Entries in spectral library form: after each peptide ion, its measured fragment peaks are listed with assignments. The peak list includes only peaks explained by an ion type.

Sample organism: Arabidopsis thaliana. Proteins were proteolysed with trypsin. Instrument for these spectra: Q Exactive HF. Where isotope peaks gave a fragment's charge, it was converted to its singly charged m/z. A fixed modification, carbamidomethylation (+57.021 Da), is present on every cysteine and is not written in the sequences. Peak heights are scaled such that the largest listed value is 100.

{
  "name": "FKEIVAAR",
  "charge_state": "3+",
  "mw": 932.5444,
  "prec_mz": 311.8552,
  "m_z": [72.081, 84.045, 84.081, 86.097, 115.087, 120.081, 143.082, 143.118, 158.093, 159.099, 171.113, 175.119, 229.129, 246.156, 276.170, 300.167, 317.193, 371.229, 405.213, 416.258, 490.301, 518.297],
  "y": [80, 2, 19, 71, 5, 26, 4, 6, 8, 5, 3, 39, 7, 28, 10, 5, 100, 3, 12, 11, 4, 13],
  "label": ["imm. V", "imm. E-H2O", "imm. K-NH3", "imm. L/I", "internal AA-CO", "imm. F", "internal AA", "internal VA-CO", "y1-NH3", "y3 2+", "internal VA", "y1", "y2-NH3", "y2", "b2", "y3-NH3", "y3", "internal KEI", "b3", "y4", "a4", "b4"]
}
Confidence: 0.98

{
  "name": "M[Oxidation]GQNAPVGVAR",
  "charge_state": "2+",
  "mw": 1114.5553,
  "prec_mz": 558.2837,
  "m_z": [84.045, 101.071, 141.066, 158.093, 175.119, 177.070, 186.088, 205.064, 243.108, 246.156, 269.124, 299.687, 314.143, 315.114, 316.096, 333.122, 402.245, 429.155, 430.138, 454.204, 501.173, 501.312, 518.201, 549.283, 581.339, 598.367, 669.404, 783.447, 894.471, 911.508, 968.528],
  "y": [4, 14, 3, 3, 9, 5, 1, 12, 3, 18, 8, 10, 2, 1, 8, 19, 19, 1, 5, 7, 5, 6, 18, 4, 1, 100, 32, 50, 4, 8, 10],
  "label": ["imm. Q-NH3", "imm. Q", "b2-CH4SO", "y1-NH3", "y1", "a2", "internal GQ", "b2", "internal QN", "y2", "b3-CH4SO", "y6 2+", "internal QNA", "b3-H2O", "b3-NH3", "b3", "y4", "b4-H2O", "b4-NH3", "b5-CH4SO", "b5-NH3", "y5", "b5", "precursor-H2O 2+", "y6-NH3", "y6", "y7", "y8", "y9-NH3", "y9", "y10"]
}
Confidence: 0.99

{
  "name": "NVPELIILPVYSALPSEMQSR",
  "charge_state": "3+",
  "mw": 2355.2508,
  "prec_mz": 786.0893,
  "m_z": [169.133, 175.119, 186.124, 197.128, 214.119, 227.102, 340.186, 360.192, 447.225, 453.272, 518.263, 521.250, 553.296, 566.355, 631.342, 650.290, 666.380, 679.439, 737.325, 779.466, 817.350, 834.377, 892.551, 947.460, 1018.499, 1088.672, 1105.529, 1268.596, 1464.715, 1577.794],
  "y": [2, 2, 15, 2, 6, 3, 9, 2, 1, 7, 1, 3, 2, 10, 3, 2, 3, 14, 6, 5, 2, 100, 6, 13, 4, 1, 7, 6, 12, 2],
  "label": ["internal VP-CO", "y1", "a2", "internal VP", "b2", "internal PE", "internal PEL", "internal PVY", "internal PVYS", "internal PELI", "internal PVYSA", "y4", "b5", "internal PELII", "internal PVYSAL", "y5", "b6", "internal PELIIL", "y6", "b7", "y7-NH3", "y7", "b8", "y8", "y9", "b10", "y10", "y11", "y13", "y14"]
}
Confidence: 0.99

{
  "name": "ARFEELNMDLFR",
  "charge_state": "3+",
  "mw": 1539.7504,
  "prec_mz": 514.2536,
  "m_z": [120.081, 175.119, 211.120, 308.148, 317.153, 322.187, 435.271, 504.259, 533.270, 550.297, 605.301, 615.283, 633.299, 681.336, 718.385, 746.384, 778.357, 795.382, 843.389, 860.422],
  "y": [58, 27, 7, 4, 7, 27, 66, 25, 4, 75, 16, 7, 100, 47, 4, 27, 17, 36, 7, 35],
  "label": ["imm. F", "y1", "b2-NH3", "b5-H2O 2+", "b5 2+", "y2", "y3", "b4", "y4-NH3", "y4", "a5", "b5-H2O", "b5", "y5", "a6", "b6", "y6-NH3", "y6", "b7-NH3", "b7"]
}
Confidence: 0.99

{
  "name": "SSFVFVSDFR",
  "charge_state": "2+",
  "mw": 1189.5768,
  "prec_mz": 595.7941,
  "m_z": [120.081, 147.076, 157.061, 175.072, 175.119, 207.113, 219.149, 235.107, 247.144, 304.129, 322.139, 322.187, 334.175, 393.212, 403.197, 421.211, 437.215, 507.216, 524.245, 550.264, 568.273, 623.315, 752.371, 770.384, 869.451, 1016.521],
  "y": [74, 7, 1, 8, 7, 2, 22, 4, 14, 53, 31, 50, 3, 7, 3, 10, 3, 1, 23, 1, 2, 31, 1, 100, 34, 7],
  "label": ["imm. F", "a2", "b2-H2O", "b2", "y1", "internal SF-CO", "internal FV-CO", "internal SF", "internal FV", "b3-H2O", "b3", "y2", "internal SFV", "a4", "b4-H2O", "b4", "y3", "y4-NH3", "y4", "b5-H2O", "b5", "y5", "y6-H2O", "y6", "y7", "y8"]
}
Confidence: 0.99

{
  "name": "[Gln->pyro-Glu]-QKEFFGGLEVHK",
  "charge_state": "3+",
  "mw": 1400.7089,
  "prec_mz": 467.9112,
  "m_z": [110.072, 120.081, 129.103, 130.086, 143.117, 147.113, 171.113, 201.123, 215.139, 229.118, 237.135, 240.134, 243.134, 247.639, 266.160, 284.171, 313.189, 351.165, 361.200, 366.176, 369.179, 383.241, 488.251, 494.274, 512.281, 516.245, 682.390, 703.304, 739.411, 777.354],
  "y": [13, 100, 16, 8, 8, 17, 4, 6, 12, 7, 5, 9, 5, 5, 9, 17, 6, 9, 8, 5, 11, 9, 9, 8, 19, 34, 23, 12, 40, 5],
  "label": ["imm. H", "imm. F", "y1-H2O", "y1-NH3", "internal GL-CO", "y1", "internal GL", "internal EV-CO", "internal LE-CO", "internal EV", "internal VH", "b2", "internal LE", "y4-H2O 2+", "y2-H2O", "y2", "y5 2+", "b3-H2O", "y7-H2O 2+", "internal EVH", "b3", "y3", "a4", "y4-H2O", "y4", "b4", "y6", "b6-NH3", "y7", "b7"]
}
Confidence: 0.99